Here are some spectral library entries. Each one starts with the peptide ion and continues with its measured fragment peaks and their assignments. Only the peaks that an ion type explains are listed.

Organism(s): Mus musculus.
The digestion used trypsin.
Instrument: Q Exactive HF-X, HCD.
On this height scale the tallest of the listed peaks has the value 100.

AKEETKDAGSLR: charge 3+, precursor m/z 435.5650
175.12 100.0 (y1)
200.14 23.8 (b2)
432.26 39.1 (y4)
503.29 54.4 (y5)
544.27 27.0 (y10-H2O++)
553.28 28.7 (y10++)
618.32 71.2 (y6)
746.41 12.2 (y7)
847.46 4.2 (y8)
Confidence: very high, 99%

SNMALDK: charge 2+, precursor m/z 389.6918
60.05 40.9 (a1)
84.08 34.0 (imm K-NH3)
86.10 32.2 (imm L/I)
87.06 10.6 (imm N)
129.10 57.5 (y1-H2O)
130.09 34.2 (y1-NH3)
147.11 100.0 (y1)
202.08 40.3 (b2)
262.14 32.7 (y2)
316.10 18.6 (b3-NH3)
375.22 27.1 (y3)
446.26 21.3 (y4)
577.30 17.1 (y5)
674.31 7.4 (y6-NH3)
Confidence: very high, 99%

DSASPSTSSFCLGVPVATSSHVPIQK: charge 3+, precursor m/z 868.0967
185.06 21.3 (b2-H2O)
185.09 9.9 (int(SP))
197.13 11.2 (int(VP))
203.07 14.4 (b2)
256.09 49.4 (b3-H2O)
258.15 8.6 (y2-NH3)
274.10 20.8 (b3)
275.17 8.1 (y2)
339.20 4.8 (int(PIQ))
343.12 10.3 (b4-H2O)
361.14 20.8 (b4)
373.17 5.4 (int(SPST))
460.21 4.1 (int(PSTSS))
485.31 62.3 (y4)
534.30 6.0 (y10++)
584.38 6.4 (y5)
632.36 40.7 (y12++)
895.50 9.4 (y8)
935.49 11.9 (y18++)
996.55 14.6 (y9)
1067.59 18.2 (y10)
1121.59 14.7 (y22++)
1166.66 5.9 (y11)
1245.70 4.7 (y12-H2O)
1246.68 4.2 (y12-NH3)
1263.71 100.0 (y12)
1419.80 12.6 (y14)
1635.89 3.8 (y16)
Confidence: very high, 99%

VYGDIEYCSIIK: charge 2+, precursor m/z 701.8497
129.10 72.0 (y1-H2O)
136.08 100.0 (imm Y)
147.11 17.2 (y1)
235.14 65.1 (a2)
263.14 15.5 (b2)
320.16 3.3 (b3)
336.12 13.4 (int(YGD))
415.18 2.7 (int(GDIE))
435.19 5.4 (b4)
460.31 2.8 (y4)
563.32 4.2 (y5)
726.38 9.4 (y6)
855.43 14.0 (y7)
968.51 6.4 (y8)
1083.54 4.8 (y9)
1140.56 23.2 (y10)
1303.63 5.0 (y11)
Confidence: very high, 99%

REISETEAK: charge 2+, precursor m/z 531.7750
74.06 10.4 (imm T)
84.05 8.1 (imm E-H2O)
84.08 54.3 (imm K-NH3)
86.10 9.2 (imm L/I)
102.06 30.0 (imm E)
112.09 10.8 (imm R-NH3)
129.10 100.0 (y1-H2O)
130.09 35.9 (y1-NH3)
147.11 81.4 (y1)
200.14 17.0 (y2-H2O)
218.15 94.8 (y2)
231.10 6.4 (int(ET))
329.18 9.0 (y3-H2O)
349.68 5.8 (b6-H2O++)
399.23 5.1 (b3)
414.20 3.8 (b7-H2O++)
448.24 8.2 (y4)
486.27 4.6 (b4)
522.77 18.5 (parent-H2O++)
615.31 16.7 (b5)
698.35 10.1 (b6-H2O)
716.35 18.7 (b6)
817.40 16.6 (a7)
828.38 4.6 (b7-NH3)
845.40 66.7 (b7)
888.44 10.3 (y8-H2O)
916.44 24.1 (b8)
Confidence: very high, 99%